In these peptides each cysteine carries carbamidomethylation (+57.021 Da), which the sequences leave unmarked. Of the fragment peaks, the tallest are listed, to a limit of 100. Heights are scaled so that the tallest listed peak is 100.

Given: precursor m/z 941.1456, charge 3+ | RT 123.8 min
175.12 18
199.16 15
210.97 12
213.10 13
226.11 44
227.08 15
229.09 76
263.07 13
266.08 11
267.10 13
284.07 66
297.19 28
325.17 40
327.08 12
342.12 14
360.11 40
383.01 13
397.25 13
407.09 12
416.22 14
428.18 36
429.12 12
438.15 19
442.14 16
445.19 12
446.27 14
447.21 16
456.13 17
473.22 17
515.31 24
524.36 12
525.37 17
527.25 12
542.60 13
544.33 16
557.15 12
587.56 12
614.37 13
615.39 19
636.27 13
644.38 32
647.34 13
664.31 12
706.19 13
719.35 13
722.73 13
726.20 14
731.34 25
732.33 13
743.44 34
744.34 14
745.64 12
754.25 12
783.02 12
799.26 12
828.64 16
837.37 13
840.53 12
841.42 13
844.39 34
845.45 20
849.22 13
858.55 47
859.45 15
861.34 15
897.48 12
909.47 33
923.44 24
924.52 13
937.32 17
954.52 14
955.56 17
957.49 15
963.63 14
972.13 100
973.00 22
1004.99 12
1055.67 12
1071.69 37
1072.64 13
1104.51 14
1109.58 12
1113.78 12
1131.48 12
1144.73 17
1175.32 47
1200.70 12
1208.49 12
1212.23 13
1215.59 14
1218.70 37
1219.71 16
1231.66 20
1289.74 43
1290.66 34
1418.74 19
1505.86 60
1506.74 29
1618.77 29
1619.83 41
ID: GGNMLSGFDPQVLSEAFNVDVEVIRK (secure)
Modified residues: none
Theoretical neutral mass: 2820.4116 Da
Cleavages seen: 17 of 25
Species: Solanum lycopersicum
Residues the ladder does not order: G1-N3, S6-D9, V12-L13, I24-K26
Identified fragments: 229.09 -> b3; 342.12 -> b4-H2O; 360.11 -> b4; 416.22 -> y3; 445.19 -> a5; 473.22 -> b5; 515.31 -> y4; 644.38 -> y5; 743.44 -> y6; 744.34 -> y6 13C; 840.53 -> y7-H2O; 858.55 -> y7; 861.34 -> b9-H2O; 923.44 -> y16++; 957.49 -> y8; 972.13 -> y17++; 1071.69 -> y9; 1072.64 -> y9 13C; 1104.51 -> b11; 1175.32 -> y21++; 1200.70 -> y10-H2O; 1218.70 -> y10; 1219.71 -> y10 13C; 1231.66 -> y22++; 1289.74 -> y11; 1290.66 -> y11 13C; 1418.74 -> y12; 1505.86 -> y13; 1506.74 -> y13 13C

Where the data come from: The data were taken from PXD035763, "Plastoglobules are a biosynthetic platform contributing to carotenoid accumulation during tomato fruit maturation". The sample was prepared from Solanum lycopersicum. Sample details: strain: Micro-Tom; material: fruit plastoglobules. Digestion: trypsin. MS instrument: Orbitrap Exploris 480. Fragment masses are of low resolution, good to about 0.5 m/z.